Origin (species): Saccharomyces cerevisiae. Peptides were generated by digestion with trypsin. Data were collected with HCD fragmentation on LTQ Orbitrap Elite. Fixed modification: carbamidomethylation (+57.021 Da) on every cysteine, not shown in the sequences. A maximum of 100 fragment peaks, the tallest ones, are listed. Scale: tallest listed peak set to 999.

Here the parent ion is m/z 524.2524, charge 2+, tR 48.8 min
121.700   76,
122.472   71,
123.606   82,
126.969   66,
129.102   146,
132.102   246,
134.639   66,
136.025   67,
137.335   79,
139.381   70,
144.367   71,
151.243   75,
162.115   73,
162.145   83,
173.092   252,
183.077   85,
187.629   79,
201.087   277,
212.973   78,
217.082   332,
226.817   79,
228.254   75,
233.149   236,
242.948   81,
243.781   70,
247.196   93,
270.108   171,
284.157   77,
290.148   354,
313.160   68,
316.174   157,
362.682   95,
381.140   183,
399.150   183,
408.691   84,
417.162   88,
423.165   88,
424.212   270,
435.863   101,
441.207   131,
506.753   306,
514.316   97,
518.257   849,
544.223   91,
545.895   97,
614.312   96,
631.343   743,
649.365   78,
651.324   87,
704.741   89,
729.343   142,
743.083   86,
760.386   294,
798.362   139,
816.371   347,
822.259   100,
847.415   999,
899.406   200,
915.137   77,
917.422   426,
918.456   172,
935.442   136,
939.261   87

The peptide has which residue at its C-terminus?
R, arginine.

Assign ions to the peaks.
290.148 -> y(2) +DR | 518.257 -> y(3) +K(succ) | 631.343 -> y(4) +L | 316.174 -> y(4)++ | 760.386 -> y(5) +E | 847.415 -> y(6) +S | 424.212 -> y(6)++ | 918.456 -> y(7) +A | 201.087 -> b(2) +EA | 417.162 -> b(4) +SE | 614.312 -> y(4)-NH3 | 183.077 -> b(2)-H2O | 270.108 -> b(3)-H2O | 399.150 -> b(4)-H2O | 173.092 -> a(2) | 217.082 -> internal SE

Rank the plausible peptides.
EASELK(succ)DR
Confidence in the match: 99%

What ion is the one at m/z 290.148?
Assignment for m/z 290.148: y(2), i.e. the last 2 residues (DR), charge 1+.